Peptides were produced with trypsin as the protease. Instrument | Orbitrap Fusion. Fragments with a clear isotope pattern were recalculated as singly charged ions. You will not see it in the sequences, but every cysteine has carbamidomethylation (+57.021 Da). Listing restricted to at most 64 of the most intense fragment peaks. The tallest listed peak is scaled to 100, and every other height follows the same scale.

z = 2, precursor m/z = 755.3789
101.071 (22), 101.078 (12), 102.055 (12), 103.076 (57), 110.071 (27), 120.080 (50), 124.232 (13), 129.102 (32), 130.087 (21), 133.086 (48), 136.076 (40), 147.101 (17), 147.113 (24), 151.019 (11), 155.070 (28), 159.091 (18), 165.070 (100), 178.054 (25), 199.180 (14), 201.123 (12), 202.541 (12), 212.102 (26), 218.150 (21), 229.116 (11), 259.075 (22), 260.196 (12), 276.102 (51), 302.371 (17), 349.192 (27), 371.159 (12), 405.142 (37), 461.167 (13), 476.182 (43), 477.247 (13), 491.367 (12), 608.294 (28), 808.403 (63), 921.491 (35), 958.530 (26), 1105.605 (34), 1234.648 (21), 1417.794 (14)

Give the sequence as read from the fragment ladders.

With a charge of 2+, the precursor at m/z 755.3789 amounts to 1508.743 Da as a neutral molecule.

y ions: C-terminus first, starting mass water plus a proton (19.018):
y1 147.113: +128.095 = K
y2 218.150: +71.037 = A
y3 349.192: +131.042 = M
y4 477.247: +128.055 = Q
y5 608.294: +131.047 = M
y7 808.403: +200.109 = perhaps L/I + S, or T + V (order unknown)
y8 921.491: +113.088 = L/I
y10 1105.605: +184.114 = perhaps A + L/I (order unknown)
y11 1234.648: +129.043 = E
Intact peptide (MH+) less the final y ion: 275.10 = perhaps M(+15.99) + Q (order unknown)

Start at 1.007 (a proton) and follow the b series from the N-terminus:
b2 276.102: +275.095 = perhaps M(+15.99) + Q (order unknown)
b3 405.142: +129.040 = E
b4 476.182: +71.040 = A

Between the cleavages of b 476.182 and y 921.491, by the precursor mass: 113.08 = L/I

Together the steps give [275.095]EALL[200.109]MQMAK, with each open stretch written as its mass. L stands for leucine or isoleucine, which have the same mass.

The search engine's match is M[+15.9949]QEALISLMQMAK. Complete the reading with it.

275.095: M[+15.9949]Q, 275.094 by calculation
200.109: SL, 200.116 by calculation
Calculated mass 1508.740 Da; observed 1508.743 Da.

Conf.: 99%
Peaks accounted for:
- 101.071: immonium Q
- 102.055: immonium E
- 129.102: y(1)-H2O
- 130.087: y(1)-NH3
- 147.113: y(1)
- 201.123: y(2)-NH3
- 212.102: b(2)-CH4SO
- 218.150: y(2)
- 259.075: b(2)-NH3
- 276.102: b(2)
- 349.192: y(3)
- 405.142: b(3)
- 476.182: b(4)
- 477.247: y(4)
- 608.294: y(5)
- 808.403: y(7)
- 921.491: y(8)
- 1105.605: y(10)
- 1234.648: y(11)